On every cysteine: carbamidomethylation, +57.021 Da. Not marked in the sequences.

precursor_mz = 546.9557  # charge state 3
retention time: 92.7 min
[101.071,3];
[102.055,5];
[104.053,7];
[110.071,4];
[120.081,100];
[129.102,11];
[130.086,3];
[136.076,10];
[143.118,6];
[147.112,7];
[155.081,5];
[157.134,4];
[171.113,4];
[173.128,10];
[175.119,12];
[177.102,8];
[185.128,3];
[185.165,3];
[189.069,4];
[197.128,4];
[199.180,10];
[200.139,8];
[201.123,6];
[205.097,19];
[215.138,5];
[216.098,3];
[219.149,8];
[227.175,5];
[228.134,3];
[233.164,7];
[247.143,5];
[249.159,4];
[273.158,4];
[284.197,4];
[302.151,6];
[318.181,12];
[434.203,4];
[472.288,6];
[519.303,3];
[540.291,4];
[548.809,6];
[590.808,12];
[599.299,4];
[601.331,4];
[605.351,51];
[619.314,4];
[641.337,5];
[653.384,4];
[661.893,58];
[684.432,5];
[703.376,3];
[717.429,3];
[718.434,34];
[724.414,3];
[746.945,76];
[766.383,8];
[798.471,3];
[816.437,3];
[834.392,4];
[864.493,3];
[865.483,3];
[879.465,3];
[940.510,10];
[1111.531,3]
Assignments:
102.055: immonium E
104.053: immonium M
110.071: immonium H
175.119: y1
189.069: b2
302.151: b3
318.181: y5-H2O^2
540.291: y4
653.384: y5
724.414: y6
1111.531: y9
Possible identities:
1. MGLLIEEEAIEHVR - 0.90
Mods: none; Molecular formula: C71H119N19O23S; Calculated mass: 1637.8447 Da; Backbone bonds with an ion: 7 of 13; Protein: Phosphoribosylformylglycinamidine synthase (purL, A0A139LU84); Taxon: Bacteroides intestinalis; Measured neutral mass: 1637.845 Da; Order taken from the database: M1-G2, E11-V13

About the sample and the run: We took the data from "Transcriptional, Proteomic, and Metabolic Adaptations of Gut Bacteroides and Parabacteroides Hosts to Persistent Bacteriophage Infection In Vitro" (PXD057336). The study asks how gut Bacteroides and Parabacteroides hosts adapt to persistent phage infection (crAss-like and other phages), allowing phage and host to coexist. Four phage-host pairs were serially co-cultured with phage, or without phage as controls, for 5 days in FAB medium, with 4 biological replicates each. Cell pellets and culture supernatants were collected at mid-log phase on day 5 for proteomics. Proteins were digested with trypsin. Peptides were fragmented with HCD and the spectra were recorded on Orbitrap Exploris 480.